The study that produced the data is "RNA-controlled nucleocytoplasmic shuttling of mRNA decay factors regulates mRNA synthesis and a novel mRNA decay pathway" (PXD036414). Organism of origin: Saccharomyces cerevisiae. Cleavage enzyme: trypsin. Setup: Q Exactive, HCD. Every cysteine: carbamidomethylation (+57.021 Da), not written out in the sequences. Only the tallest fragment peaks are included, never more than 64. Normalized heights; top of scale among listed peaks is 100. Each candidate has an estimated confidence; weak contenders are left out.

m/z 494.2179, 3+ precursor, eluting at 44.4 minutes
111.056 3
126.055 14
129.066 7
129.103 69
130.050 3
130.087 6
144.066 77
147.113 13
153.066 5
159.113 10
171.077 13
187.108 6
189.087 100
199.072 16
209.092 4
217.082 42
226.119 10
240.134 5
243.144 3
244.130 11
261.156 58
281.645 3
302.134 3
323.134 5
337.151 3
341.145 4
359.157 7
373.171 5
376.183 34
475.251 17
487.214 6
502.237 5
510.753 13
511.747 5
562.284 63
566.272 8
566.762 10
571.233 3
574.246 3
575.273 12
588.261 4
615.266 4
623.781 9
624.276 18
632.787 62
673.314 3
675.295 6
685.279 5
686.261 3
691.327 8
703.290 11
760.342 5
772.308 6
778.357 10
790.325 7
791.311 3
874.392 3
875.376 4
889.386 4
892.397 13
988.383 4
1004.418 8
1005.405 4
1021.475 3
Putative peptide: DTN[Deamidated]EKNSESVDNK (99%)
Monoisotopic mass: 1479.6325 Da | Precursor error: -0.4 ppm | Cleavages seen: 11 of 12 | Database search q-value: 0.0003 | From protein: 5'-3' exoribonuclease 1 (XRN1, P22147) | Location: 1294-1306 | Protein's organism: Saccharomyces cerevisiae
Assigned peaks: [(147.113, "y1"), (261.156, "y2"), (376.183, "y3"), (475.251, "y4"), (562.284, "y5"), (281.645, "y5²⁺"), (691.327, "y6"), (778.357, "y7"), (892.397, "y8"), (510.753, "y9²⁺"), (575.273, "y10²⁺"), (632.787, "y11²⁺"), (217.082, "b2"), (703.290, "b6"), (790.325, "b7"), (129.103, "y1-H2O"), (130.087, "y1-NH3"), (243.144, "y2-H2O"), (244.130, "y2-NH3"), (359.157, "y3-NH3"), (673.314, "y6-H2O"), (760.342, "y7-H2O"), (874.392, "y8-H2O"), (875.376, "y8-NH3"), (502.237, "y9-NH3²⁺"), (566.272, "y10-H2O²⁺"), (566.762, "y10-NH3²⁺"), (623.781, "y11-H2O²⁺"), (624.276, "y11-NH3²⁺"), (199.072, "b2-H2O"), (571.233, "b5-H2O"), (685.279, "b6-H2O"), (686.261, "b6-NH3"), (772.308, "b7-H2O"), (988.383, "b9-H2O"), (189.087, "a2"), (675.295, "a6"), (159.113, "internal SV-CO"), (187.108, "internal SV"), (302.134, "internal SVD"), (373.171, "internal N[Deamidated]EK"), (487.214, "internal N[Deamidated]EKN")]